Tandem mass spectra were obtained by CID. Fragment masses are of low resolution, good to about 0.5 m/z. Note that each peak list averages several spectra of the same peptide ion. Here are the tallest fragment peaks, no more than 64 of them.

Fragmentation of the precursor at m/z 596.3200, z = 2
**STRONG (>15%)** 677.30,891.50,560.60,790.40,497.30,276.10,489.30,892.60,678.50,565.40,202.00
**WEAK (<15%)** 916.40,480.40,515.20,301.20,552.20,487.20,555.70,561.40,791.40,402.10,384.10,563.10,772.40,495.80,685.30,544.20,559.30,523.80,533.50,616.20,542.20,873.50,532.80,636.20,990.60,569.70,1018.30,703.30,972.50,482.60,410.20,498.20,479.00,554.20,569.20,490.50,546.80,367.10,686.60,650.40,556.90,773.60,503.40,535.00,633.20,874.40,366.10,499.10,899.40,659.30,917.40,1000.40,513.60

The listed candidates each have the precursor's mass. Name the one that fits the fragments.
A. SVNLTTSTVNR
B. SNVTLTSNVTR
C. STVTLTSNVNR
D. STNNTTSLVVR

Result: B, SNVTLTSNVTR. The number of matched b and y ions is 8 for A, 14 for B, 1 for C and 0 for D.

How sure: very strong
Annotation:
- b2, 202.00
- y2, 276.10
- b3, 301.20
- b4-H2O, 384.10
- b4, 402.10
- y4, 489.30
- y9(2+), 495.80
- b5-H2O, 497.30
- b5, 515.20
- y5-NH3, 559.30
- b6, 616.20
- y6-H2O, 659.30
- y6, 677.30
- b7-H2O, 685.30
- b7, 703.30
- y7-H2O, 772.40
- y7-H2O+i, 773.60
- y7, 790.40
- y7+i, 791.40
- y8-H2O, 873.50
- y8, 891.50
- y8+i, 892.60
- b9-NH3, 899.40
- b9, 916.40
- b9+i, 917.40
- y9-H2O, 972.50
- y9, 990.60
- b10-NH3, 1000.40